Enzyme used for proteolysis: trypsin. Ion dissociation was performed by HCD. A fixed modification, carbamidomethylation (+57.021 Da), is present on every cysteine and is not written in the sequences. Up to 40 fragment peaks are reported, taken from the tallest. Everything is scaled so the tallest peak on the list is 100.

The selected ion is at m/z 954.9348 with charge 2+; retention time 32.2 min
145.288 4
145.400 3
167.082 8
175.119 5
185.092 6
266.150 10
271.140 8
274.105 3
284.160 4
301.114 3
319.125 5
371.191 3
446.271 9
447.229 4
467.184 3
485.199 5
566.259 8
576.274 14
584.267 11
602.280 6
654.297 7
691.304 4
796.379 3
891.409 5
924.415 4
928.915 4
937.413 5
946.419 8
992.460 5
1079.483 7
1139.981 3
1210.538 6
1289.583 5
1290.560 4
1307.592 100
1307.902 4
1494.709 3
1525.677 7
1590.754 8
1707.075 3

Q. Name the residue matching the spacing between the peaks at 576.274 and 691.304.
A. It works out to 115.030, which fits aspartate (D) (residue mass 115.027).

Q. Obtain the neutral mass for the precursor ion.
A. By the relation M = (m/z − 1.00728) × 2, M is 1907.855 Da.

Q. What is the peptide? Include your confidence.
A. SSGSPSVPMSTSIDEGGASR (confidence 99%)

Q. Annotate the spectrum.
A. 167.082 internal-SP-18, 175.119 y1, 185.092 internal-SP, 266.150 internal-PSV-18, 284.160 internal-PSV, 301.114 b4-18, 319.125 b4, 371.191 internal-SPSV, 447.229 y5, 485.199 b6-18, 576.274 y6, 584.267 b7-18, 602.280 b7, 654.297 y13^2, 691.304 y7, 891.409 y9, 946.419 precursor-17^2, 992.460 y10, 1079.483 y11, 1210.538 y12, 1289.583 y13-18, 1290.560 y13-17, 1307.592 y13, 1590.754 y16

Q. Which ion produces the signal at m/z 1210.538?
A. m/z 1210.538 is labelled y12, which refers to the last 12 residues (MSTSIDEGGASR), charge 1+.

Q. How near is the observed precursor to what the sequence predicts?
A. The theoretical value, m/z 954.9338, yields a relative error of +1.0 ppm.

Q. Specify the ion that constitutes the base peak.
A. m/z 1307.592: y13, the last 13 residues (PMSTSIDEGGASR), charge 1+.